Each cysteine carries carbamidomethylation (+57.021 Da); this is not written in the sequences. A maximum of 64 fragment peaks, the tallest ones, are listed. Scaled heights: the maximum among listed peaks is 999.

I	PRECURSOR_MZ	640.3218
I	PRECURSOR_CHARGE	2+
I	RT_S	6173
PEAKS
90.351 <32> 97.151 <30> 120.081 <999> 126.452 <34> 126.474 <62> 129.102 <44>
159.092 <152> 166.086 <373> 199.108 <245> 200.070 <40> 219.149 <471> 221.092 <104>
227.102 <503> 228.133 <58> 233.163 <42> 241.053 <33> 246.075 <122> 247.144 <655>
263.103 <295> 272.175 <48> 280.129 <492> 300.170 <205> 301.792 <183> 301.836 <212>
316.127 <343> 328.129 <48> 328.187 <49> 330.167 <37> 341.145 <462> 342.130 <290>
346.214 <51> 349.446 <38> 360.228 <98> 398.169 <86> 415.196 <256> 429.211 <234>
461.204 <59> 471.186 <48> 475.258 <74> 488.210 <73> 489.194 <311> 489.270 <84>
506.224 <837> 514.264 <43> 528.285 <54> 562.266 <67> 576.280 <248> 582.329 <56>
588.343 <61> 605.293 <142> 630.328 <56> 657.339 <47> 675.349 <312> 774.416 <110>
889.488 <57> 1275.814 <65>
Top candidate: VFIWEVPENF
Est. probability: 98%
Mods: none
Molecular formula: C64H86N12O16
Precursor mass error: +0.4 ppm
Explained intensity: 78%
Bond coverage: 6 of 9
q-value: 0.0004
Source protein: Coronin (SMACR_02227, A0A8S8ZN49)
Precursor neutral mass: 1278.629 Da
Identified fragments: 120.08 imm F, 506.22 y(4), 247.14 b(2), 227.10 PE internal, 280.13 y(2), 219.15 a(2), 341.15 PEN internal, 166.09 y(1), 316.13 WE internal, 675.35 b(5), 489.19 y(4)-NH3, 263.10 y(2)-NH3, 415.20 WEV internal, 576.28 FIWE internal, 199.11 PE-CO internal, 429.21 IWE internal, 300.17 IW internal, 159.09 imm W, 605.29 y(5), 774.42 b(6), 360.23 b(3), 488.21 y(4)-H2O, 528.29 IWEV internal, 272.18 IW-CO internal, 657.34 b(5)-H2O

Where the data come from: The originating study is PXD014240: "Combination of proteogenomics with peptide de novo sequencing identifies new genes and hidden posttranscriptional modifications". Biological source: Sordaria macrospora. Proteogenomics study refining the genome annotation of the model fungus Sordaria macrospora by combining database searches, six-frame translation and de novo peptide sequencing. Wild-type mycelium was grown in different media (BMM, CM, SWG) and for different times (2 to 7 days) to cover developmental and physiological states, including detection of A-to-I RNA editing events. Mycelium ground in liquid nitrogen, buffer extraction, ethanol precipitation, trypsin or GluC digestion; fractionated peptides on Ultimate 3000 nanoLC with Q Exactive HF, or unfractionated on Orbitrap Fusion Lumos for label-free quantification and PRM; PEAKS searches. Experimental condition: strain: R19027 (wild type); genotype: wild type; genome: PRJNA391581; material: mycelium; time: 7 days; medium: BMM liquid medium; method: trypsin digestion, pH 8. Enzyme: trypsin.